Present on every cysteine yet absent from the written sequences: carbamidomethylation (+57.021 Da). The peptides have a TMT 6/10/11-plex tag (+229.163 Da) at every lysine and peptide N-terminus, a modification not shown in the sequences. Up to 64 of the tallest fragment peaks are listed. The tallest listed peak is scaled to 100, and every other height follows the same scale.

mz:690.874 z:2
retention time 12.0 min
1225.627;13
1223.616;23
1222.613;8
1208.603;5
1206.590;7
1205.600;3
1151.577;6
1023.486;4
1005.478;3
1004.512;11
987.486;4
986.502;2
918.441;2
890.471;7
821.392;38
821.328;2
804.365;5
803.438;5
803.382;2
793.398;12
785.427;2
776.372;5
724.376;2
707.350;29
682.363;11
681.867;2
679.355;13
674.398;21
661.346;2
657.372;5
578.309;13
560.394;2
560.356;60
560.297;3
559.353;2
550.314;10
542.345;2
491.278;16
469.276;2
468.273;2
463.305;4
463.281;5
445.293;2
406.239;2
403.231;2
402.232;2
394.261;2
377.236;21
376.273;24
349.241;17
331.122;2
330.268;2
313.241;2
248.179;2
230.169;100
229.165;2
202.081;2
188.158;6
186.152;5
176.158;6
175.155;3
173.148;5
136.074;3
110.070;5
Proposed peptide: FNSENPSK
P(correct): 99%
Close rivals: nothing close
Modified residues: only the fixed ones | Cleavages seen: 7 of 7 | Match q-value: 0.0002 | Precursor neutral mass: 1379.733 Da | Stretches of unproven order: none
Fragment annotation:
int NS	202.081
whole tag	230.169
int NSE	331.122
a1	349.241
y1	376.273
b1	377.236
y2-H2O	445.293
a2	463.281
y2	463.305
b2	491.278
y3-H2O	542.345
a3	550.314
b3-H2O	560.297
y3	560.356
b3	578.309
y4-NH3	657.372
y4	674.398
a4	679.355
parent-H2O²⁺	681.867
parent-NH3²⁺	682.363
b4	707.350
y5-H2O	785.427
a5	793.398
b5-H2O	803.382
y5	803.438
b5-NH3	804.365
b5	821.392
y6	890.471
b6	918.441
y7-H2O	986.502
y7-NH3	987.486
y7	1004.512
b7	1005.478

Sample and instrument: Digestion enzyme: trypsin. The spectra were recorded with HCD fragmentation.